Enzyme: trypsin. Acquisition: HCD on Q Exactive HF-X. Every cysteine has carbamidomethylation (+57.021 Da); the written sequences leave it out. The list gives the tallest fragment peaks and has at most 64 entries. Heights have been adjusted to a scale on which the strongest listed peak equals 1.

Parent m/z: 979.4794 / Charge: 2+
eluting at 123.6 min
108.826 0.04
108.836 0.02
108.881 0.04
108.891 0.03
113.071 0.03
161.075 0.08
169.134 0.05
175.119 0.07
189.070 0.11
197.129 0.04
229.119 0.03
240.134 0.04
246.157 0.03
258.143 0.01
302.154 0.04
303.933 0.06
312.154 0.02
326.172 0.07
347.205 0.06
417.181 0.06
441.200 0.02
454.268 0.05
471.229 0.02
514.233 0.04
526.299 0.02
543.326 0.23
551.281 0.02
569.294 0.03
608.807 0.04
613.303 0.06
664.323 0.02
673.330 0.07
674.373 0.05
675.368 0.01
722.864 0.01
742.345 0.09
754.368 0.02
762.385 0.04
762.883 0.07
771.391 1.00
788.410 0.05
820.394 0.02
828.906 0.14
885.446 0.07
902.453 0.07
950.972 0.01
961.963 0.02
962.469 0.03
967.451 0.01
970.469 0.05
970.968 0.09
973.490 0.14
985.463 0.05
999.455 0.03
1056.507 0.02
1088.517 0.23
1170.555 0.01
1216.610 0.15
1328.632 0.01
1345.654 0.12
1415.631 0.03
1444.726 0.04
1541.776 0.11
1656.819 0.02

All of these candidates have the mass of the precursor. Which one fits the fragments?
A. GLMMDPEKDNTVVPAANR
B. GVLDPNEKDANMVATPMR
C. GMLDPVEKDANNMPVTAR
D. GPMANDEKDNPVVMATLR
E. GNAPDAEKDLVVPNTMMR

The answer is GMLDPVEKDANNMPVTAR, option C.

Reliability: secure
Assignments: a2 (161.075); PV-CO internal (169.134); y1 (175.119); b2 (189.070); PV internal (197.129); LD internal (229.119); EK-H2O internal (240.134); y2 (246.157); EK internal (258.143); b3 (302.154); DPV internal (312.154); LDP internal (326.172); y3 (347.205); b4 (417.181); DPVE internal (441.200); PVEK internal (454.268); b5 (514.233); y5-NH3 (526.299); y5 (543.326); PVEKD internal (569.294); y11(2+) (608.807); b6 (613.303); y12-H2O(2+) (664.323); y12(2+) (673.330); y6 (674.373); y13(2+) (722.864); b7 (742.345); y14-H2O(2+) (762.385); y14-NH3(2+) (762.883); y14(2+) (771.391); y7 (788.410); y15-NH3(2+) (820.394); y15(2+) (828.906); y16(2+) (885.446); y8 (902.453); y17(2+) (950.972); b9-H2O (967.451); precursor-H2O(2+) (970.469); precursor-NH3(2+) (970.968); y9 (973.490); b9 (985.463); b10 (1056.507); y10 (1088.517); b11 (1170.555); y11 (1216.610); y12-NH3 (1328.632); y12 (1345.654); b13 (1415.631); y13 (1444.726); y14 (1541.776)